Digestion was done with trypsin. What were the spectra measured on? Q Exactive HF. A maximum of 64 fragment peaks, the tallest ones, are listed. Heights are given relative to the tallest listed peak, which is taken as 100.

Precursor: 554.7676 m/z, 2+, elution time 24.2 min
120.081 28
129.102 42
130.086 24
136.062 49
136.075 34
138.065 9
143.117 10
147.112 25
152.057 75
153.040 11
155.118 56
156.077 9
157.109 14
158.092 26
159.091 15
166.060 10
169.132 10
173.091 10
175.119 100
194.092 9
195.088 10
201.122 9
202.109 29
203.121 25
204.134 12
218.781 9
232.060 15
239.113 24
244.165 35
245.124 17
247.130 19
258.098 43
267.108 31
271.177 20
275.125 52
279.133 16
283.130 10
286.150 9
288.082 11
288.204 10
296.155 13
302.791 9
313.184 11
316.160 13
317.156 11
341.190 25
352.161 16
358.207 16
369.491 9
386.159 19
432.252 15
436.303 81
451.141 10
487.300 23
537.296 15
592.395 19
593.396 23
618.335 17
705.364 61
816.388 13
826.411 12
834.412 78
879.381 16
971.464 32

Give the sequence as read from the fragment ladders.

The precursor ion at m/z 554.7676 carries charge 2+, so its neutral mass is 1107.521 Da.

y series (read from the C-terminus; start 19.018, water plus a proton):
y1 175.119: +156.101 = R
y2 288.204: +113.085 = L/I
y4 432.252: +144.048 = a gap, perhaps G + S
y5 618.335: +186.083 = W
y6 705.364: +87.029 = S
y7 834.412: +129.048 = E
y8 971.464: +137.052 = H
Final y -> MH+: 137.06 = H

These steps get as far as HHESW{144.048}LR, leaving the gaps open. Any L could be I.

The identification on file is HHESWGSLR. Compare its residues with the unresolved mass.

- GS: calculated 144.053, observed 144.048
The peptide's calculated mass is 1107.521 Da.

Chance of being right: 0.99
Annotated peaks: y1-H2O = 157.11 | y1-NH3 = 158.09 | imm(W) = 159.09 | y1 = 175.12 | a2 = 247.13 | y2-NH3 = 271.18 | b2 = 275.13 | y2 = 288.20 | y3-NH3 = 358.21 | b3-H2O = 386.16 | y4 = 432.25 | y5 = 618.34 | y6 = 705.36 | y7-H2O = 816.39 | y7 = 834.41 | y8 = 971.46